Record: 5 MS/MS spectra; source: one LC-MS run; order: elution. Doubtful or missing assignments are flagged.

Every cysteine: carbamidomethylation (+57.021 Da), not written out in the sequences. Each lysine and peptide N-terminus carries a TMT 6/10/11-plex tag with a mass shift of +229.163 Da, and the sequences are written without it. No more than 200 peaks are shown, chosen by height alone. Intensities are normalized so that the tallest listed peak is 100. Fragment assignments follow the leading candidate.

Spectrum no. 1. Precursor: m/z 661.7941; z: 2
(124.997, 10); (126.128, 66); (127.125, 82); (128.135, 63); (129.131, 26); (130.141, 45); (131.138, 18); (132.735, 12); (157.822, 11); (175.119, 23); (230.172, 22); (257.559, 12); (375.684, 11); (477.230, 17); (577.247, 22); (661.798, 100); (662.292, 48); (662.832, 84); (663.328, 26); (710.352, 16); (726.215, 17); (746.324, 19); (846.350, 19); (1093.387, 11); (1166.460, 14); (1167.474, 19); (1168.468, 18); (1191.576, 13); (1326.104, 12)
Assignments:
175.119: y1 +R
577.247: y4 +CNQ
846.350: y7 +PGD
477.230: b2 +SC
746.324: b5 +PGD
126.128: reporter ion
127.125: reporter ion
128.135: reporter ion
129.131: reporter ion
130.141: reporter ion
131.138: reporter ion
Putative peptide: SCPGDCNQR, probability 0.60
Measured neutral mass: 1321.574 Da

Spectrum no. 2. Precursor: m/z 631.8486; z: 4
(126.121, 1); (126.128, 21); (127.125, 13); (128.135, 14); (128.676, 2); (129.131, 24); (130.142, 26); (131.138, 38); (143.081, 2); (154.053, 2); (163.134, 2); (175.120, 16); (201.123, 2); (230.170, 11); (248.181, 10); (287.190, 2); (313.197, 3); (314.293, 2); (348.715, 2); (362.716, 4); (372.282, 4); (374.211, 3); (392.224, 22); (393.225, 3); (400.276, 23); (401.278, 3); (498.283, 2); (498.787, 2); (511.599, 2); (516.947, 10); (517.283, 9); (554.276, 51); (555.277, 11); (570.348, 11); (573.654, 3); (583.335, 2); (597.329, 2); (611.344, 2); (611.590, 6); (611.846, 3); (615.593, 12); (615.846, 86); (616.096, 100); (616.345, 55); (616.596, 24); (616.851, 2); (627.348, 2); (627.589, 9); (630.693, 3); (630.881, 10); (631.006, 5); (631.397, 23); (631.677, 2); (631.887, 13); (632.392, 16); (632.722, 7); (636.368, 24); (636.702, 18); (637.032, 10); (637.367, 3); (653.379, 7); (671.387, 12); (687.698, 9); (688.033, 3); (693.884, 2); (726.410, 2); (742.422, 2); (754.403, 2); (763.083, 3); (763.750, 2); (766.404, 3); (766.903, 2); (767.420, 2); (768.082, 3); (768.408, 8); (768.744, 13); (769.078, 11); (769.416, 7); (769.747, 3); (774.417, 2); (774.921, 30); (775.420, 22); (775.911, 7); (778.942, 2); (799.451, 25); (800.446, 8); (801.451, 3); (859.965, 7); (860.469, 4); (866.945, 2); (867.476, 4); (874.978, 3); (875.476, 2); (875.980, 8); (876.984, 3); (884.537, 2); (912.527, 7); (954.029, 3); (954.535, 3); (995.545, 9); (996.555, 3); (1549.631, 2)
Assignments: none
Putative peptide: unidentified
Measured neutral mass: 2523.365 Da

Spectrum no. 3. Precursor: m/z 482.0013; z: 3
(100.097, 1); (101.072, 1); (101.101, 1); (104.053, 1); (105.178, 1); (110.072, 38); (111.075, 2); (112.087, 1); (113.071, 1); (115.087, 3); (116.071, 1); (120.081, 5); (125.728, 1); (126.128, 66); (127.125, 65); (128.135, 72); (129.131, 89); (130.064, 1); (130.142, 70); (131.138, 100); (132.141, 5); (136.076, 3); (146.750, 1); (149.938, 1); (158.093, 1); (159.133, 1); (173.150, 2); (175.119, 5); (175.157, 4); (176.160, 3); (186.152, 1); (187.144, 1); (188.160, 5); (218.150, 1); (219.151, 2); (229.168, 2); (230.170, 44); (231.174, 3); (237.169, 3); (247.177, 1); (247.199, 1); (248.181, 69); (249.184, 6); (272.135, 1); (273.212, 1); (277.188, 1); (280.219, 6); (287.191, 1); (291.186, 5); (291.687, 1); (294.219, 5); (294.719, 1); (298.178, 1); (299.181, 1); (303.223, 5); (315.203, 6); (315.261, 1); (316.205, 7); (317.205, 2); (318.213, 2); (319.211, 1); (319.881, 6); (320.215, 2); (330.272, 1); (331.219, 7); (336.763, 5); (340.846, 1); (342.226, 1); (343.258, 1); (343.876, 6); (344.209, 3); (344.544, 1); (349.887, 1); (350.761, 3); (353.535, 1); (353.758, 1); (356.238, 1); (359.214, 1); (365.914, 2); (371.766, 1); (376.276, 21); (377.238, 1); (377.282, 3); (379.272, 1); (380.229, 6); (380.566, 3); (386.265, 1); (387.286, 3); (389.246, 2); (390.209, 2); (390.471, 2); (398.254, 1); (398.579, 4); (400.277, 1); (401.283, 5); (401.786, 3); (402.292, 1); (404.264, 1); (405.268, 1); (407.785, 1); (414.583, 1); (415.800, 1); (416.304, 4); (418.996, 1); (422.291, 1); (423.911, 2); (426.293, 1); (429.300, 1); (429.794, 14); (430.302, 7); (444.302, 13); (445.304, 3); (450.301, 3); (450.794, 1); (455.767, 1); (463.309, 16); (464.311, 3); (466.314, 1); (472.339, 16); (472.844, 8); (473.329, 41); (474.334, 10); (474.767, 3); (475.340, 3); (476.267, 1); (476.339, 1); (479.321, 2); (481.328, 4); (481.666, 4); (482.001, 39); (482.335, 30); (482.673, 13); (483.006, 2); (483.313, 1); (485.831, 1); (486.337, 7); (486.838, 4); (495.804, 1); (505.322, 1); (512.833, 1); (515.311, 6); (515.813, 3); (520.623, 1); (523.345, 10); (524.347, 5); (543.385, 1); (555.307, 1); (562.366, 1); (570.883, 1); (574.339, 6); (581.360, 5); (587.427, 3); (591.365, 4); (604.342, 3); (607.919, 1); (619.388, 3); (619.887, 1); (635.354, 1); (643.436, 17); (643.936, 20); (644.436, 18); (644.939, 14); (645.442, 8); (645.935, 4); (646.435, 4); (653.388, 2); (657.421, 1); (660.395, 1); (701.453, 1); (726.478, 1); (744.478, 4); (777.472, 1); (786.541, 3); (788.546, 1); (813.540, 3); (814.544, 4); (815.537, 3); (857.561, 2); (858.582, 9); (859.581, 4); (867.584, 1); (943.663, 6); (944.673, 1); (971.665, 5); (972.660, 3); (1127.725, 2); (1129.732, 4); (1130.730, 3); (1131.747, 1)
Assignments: none
Putative peptide: unassigned
Measured neutral mass: 1442.982 Da

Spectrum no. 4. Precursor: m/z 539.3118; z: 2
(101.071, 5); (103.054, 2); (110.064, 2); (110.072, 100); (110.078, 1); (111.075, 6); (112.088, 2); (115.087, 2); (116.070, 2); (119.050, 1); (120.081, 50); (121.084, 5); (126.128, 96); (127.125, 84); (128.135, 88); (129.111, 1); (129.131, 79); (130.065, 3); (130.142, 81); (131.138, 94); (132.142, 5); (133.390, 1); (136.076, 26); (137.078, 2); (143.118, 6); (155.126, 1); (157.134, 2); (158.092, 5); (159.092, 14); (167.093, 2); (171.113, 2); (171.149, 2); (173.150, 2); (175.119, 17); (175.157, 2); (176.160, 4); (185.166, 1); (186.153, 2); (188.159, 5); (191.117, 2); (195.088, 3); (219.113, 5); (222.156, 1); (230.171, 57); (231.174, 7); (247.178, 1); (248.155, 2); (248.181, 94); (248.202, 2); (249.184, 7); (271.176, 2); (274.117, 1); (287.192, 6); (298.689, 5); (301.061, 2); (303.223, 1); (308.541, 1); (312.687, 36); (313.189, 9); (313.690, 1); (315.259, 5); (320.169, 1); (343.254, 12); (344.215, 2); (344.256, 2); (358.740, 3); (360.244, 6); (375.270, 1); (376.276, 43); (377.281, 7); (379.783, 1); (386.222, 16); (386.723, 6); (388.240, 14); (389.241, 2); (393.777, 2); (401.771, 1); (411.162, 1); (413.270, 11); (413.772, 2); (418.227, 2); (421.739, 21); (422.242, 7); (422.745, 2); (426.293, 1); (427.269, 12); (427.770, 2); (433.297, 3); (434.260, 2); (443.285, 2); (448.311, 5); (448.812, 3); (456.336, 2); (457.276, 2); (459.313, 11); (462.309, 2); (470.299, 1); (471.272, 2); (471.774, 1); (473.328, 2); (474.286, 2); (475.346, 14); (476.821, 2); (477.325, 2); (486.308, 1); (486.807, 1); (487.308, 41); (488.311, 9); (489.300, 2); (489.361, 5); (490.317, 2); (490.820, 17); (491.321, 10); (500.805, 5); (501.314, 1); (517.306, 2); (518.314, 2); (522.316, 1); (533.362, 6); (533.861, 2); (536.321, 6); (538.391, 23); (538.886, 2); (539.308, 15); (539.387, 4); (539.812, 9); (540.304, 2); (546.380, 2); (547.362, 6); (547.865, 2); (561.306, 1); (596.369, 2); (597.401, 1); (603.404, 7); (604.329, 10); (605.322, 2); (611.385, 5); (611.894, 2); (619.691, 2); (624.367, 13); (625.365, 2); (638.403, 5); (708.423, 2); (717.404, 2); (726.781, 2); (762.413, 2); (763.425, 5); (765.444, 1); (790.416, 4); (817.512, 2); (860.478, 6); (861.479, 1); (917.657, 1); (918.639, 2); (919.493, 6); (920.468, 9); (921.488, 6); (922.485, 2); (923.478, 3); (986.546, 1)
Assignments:
175.119: y1 +R
474.286: y3 +WI
561.306: y4 +S
717.404: y6 +GV
418.227: b2 +MG
517.306: b3 +V
604.329: b4 +S
790.416: b5 +W
158.092: y1-NH3
271.176: y2-NH3
489.300: a3
762.413: a5
539.308: p(2+)
112.088: immonium R-NH3
159.092: immonium W
230.171: intact tag
126.128: reporter ion
127.125: reporter ion
128.135: reporter ion
129.131: reporter ion
130.142: reporter ion
131.138: reporter ion
132.142: reporter ion iso1
231.174: intact tag iso1
539.812: p(2+) iso1
Putative peptide: MGVSWIR, probability 0.65
Measured neutral mass: 1076.609 Da

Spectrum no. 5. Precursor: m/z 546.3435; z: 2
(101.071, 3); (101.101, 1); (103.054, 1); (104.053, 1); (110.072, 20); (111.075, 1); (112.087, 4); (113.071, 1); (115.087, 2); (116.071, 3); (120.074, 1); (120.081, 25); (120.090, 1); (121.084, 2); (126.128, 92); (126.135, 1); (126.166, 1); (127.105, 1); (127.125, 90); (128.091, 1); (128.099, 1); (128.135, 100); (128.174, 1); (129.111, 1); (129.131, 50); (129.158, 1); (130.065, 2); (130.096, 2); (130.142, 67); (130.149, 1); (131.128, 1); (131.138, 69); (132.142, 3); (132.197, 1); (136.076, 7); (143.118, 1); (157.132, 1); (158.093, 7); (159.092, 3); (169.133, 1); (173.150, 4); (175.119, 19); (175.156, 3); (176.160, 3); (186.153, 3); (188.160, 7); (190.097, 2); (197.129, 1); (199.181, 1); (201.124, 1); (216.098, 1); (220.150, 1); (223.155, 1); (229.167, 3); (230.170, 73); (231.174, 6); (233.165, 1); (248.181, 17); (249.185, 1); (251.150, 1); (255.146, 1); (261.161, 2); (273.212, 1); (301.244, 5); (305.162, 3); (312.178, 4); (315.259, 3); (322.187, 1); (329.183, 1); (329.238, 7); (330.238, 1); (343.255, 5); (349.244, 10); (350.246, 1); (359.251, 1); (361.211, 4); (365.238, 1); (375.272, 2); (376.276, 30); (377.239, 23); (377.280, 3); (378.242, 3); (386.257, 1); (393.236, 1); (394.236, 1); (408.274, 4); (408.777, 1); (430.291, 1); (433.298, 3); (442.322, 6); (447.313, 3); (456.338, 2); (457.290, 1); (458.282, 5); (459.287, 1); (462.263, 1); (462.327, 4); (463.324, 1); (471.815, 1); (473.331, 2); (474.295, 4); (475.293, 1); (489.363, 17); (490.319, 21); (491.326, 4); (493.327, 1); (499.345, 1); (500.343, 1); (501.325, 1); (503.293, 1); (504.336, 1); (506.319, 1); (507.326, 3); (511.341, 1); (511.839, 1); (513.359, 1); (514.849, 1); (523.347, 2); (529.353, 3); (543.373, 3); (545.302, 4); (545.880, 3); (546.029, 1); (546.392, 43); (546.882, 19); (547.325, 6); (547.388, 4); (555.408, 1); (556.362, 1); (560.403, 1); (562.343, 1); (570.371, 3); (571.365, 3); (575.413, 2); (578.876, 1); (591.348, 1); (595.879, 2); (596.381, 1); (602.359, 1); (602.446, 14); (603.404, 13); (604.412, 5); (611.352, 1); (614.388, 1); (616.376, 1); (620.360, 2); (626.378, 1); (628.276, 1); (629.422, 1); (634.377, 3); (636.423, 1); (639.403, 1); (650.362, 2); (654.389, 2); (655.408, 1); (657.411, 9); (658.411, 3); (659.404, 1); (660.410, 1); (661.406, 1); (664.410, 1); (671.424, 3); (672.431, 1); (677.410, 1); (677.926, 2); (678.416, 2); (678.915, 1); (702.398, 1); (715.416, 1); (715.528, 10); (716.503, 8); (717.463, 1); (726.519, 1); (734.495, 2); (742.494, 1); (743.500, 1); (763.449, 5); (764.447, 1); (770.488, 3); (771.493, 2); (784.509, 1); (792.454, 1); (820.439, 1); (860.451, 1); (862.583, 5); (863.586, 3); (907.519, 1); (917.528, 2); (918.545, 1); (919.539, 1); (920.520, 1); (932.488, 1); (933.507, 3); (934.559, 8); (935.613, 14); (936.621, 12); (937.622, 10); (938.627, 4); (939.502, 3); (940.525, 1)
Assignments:
175.119: y1 +R
322.187: y2 +F
650.362: y5 +SQI
763.449: y6 +L
329.238: b1 +V
442.322: b2 +L
529.353: b3 +S
657.411: b4 +Q
770.488: b5 +I
158.093: y1-NH3
305.162: y2-NH3
511.341: b3-H2O
639.403: b4-H2O
301.244: a1
629.422: a4
101.071: immonium Q
112.087: immonium R-NH3
120.081: immonium F
230.170: intact tag
126.128: reporter ion
126.135: reporter ion
127.125: reporter ion
128.135: reporter ion
129.131: reporter ion
130.142: reporter ion
131.138: reporter ion
121.084: immonium F iso1
132.142: reporter ion iso1
231.174: intact tag iso1
330.238: b1 iso1
658.411: b4 iso1
764.447: y6 iso1
771.493: b5 iso1
Putative peptide: VLSQIFR, probability 0.65
Measured neutral mass: 1090.672 Da

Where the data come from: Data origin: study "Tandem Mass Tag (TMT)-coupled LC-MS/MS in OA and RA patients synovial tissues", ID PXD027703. The sample comes from Homo sapiens. Sample details: run type: fraction series; material: synovial tissue; mixed groups: rheumatoid arthritis pools and osteoarthritis pools; extract: high pH reversed-phase peptide fraction. Protease: trypsin. Measured on Q Exactive (HCD).